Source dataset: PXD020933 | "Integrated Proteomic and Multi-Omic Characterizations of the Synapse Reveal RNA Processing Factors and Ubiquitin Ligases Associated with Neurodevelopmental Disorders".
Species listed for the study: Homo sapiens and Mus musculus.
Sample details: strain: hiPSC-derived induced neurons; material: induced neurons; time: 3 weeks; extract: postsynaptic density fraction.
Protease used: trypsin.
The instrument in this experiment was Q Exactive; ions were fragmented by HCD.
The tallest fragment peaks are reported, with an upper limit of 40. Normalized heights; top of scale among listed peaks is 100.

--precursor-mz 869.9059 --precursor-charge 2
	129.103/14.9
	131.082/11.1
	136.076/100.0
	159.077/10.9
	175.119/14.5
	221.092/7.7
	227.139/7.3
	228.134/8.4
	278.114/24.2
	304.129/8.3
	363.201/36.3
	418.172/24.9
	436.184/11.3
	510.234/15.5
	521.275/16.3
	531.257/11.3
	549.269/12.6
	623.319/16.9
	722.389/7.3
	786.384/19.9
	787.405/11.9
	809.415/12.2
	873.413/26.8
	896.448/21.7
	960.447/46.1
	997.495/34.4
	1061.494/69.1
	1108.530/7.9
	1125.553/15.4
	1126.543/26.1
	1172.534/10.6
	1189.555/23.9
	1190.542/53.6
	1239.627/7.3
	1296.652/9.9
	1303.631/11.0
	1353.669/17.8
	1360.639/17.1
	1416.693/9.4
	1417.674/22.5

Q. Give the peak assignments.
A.
a2	131.082
Y immonium	136.076
b2	159.077
y1	175.119
internal-YG	221.092
internal-GGL	228.134
internal-YGG	278.114
b3-H2O	304.129
y3	363.201
b5-H2O	418.172
b5	436.184
y4	510.234
a6	521.275
y9^2	531.257
b6	549.269
y5	623.319
y6-CH4SO	722.389
y6	786.384
y7-CH4SO	809.415
y7	873.413
y8-CH4SO	896.448
y8	960.447
y9-CH4SO	997.495
y9	1061.494
y10-CH4SO	1126.543
y10-H2O	1172.534
y10	1190.542
y11-CH4SO	1239.627
y12-CH4SO	1296.652
y11	1303.631
y13-CH4SO	1353.669
y12	1360.639
y13	1417.674

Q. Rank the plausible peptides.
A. SAYGGLQ(+0.98)TSSYLM(+15.99)STR
Match confidence: 0.99
Alternatives: none

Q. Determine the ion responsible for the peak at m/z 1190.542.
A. m/z 1190.542 represents y10, namely the last 10 residues (QTSSYLMSTR), charge 1+.

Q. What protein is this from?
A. Neurofilament light polypeptide (NEFL, P07196, Homo sapiens), residues 422 to 437.

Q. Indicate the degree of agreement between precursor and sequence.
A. Since the calculated m/z is 869.9013, the error works out to +5.3 ppm.

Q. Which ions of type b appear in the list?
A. b2, b5 and b6.